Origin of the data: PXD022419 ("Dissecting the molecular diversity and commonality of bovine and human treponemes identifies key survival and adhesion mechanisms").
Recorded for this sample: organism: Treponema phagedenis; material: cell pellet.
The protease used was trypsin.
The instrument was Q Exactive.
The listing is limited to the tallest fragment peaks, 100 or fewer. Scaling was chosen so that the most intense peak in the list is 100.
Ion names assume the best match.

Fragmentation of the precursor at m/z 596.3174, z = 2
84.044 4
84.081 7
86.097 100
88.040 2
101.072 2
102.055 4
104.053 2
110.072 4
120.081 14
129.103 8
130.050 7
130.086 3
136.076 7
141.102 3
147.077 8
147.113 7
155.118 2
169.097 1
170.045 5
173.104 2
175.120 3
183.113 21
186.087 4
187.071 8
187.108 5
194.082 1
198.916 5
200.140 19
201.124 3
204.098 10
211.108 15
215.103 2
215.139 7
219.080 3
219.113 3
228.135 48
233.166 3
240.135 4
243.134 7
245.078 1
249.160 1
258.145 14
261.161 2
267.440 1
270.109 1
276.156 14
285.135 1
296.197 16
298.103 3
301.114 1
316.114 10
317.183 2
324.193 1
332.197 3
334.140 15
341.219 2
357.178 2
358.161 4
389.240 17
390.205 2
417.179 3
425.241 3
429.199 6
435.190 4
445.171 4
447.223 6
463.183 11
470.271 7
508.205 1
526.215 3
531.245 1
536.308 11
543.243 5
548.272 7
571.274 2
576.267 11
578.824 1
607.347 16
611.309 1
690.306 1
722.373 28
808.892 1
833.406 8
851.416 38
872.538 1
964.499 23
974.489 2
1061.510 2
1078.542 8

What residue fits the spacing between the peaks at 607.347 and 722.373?
Spacing 115.026 -> aspartate (D), residue mass 115.027.

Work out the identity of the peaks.
* 84.044 = imm E-H2O
* 84.081 = imm K-NH3
* 86.097 = imm L/I
* 88.040 = imm D
* 102.055 = imm E
* 120.081 = imm F
* 129.103 = y1-H2O
* 130.086 = y1-NH3
* 147.113 = y1
* 187.071 = int. DA
* 200.140 = a2
* 211.108 = b2-NH3
* 215.139 = int. IE-CO
* 219.113 = int. AF
* 228.135 = b2
* 233.166 = int. FI-CO
* 243.134 = int. IE
* 245.078 = int. ED
* 258.145 = y2-H2O
* 261.161 = int. FI
* 276.156 = y2
* 298.103 = int. EDA-H2O
* 316.114 = int. EDA
* 324.193 = b3-NH3
* 332.197 = int. AFI
* 334.140 = int. DAF
* 341.219 = b3
* 357.178 = int. NIE
* 358.161 = int. IED
* 389.240 = y3
* 390.205 = int. FIE
* 429.199 = int. IEDA
* 447.223 = int. DAFI
* 463.183 = int. EDAF
* 536.308 = y4
* 607.347 = y5
* 722.373 = y6
* 833.406 = y7-H2O
* 851.416 = y7
* 964.499 = y8
* 1061.510 = y9-NH3
* 1078.542 = y9

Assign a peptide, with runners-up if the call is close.
LNIEDAFIEK 0.99

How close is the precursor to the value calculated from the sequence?
The calculated m/z comes out at 596.3164, for an error of +1.6 ppm.

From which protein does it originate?
DEAD/DEAH box helicase (FUT82_06630, A0A0B7GQG5, Treponema phagedenis), residues 7 to 16.

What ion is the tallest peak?
The signal at m/z 86.097 corresponds to imm L/I, namely the immonium ion of leucine or isoleucine.

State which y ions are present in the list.
y1, y2, y3, y4, y5, y6, y7, y8 and y9.